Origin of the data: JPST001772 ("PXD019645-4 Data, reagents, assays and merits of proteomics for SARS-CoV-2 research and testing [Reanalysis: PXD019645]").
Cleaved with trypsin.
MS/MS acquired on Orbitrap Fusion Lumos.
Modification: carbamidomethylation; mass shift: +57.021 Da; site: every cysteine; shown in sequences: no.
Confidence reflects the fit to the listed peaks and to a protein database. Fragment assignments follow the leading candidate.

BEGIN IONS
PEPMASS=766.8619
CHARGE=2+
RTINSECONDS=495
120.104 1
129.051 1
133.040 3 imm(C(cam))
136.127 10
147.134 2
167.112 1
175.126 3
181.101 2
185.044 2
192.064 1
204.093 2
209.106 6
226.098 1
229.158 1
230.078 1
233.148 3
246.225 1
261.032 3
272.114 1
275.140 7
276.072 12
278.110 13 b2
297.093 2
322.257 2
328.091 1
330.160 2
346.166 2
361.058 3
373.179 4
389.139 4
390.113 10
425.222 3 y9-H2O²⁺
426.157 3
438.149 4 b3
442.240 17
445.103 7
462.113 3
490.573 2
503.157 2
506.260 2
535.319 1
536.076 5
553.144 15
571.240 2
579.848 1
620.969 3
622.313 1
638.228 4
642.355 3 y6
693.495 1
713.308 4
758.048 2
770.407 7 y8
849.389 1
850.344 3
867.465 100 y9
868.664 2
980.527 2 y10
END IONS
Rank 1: YNCDIPGAAEPVAR (probable)
Elemental formula: C65H101N19O22S | Calculated mass: 1531.7089 Da | Error: +0.2 ppm | Backbone bonds with an ion: 6 of 13 | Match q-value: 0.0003 | Residues whose order the peaks leave open: Y1-N2, G7-A8, A9-R14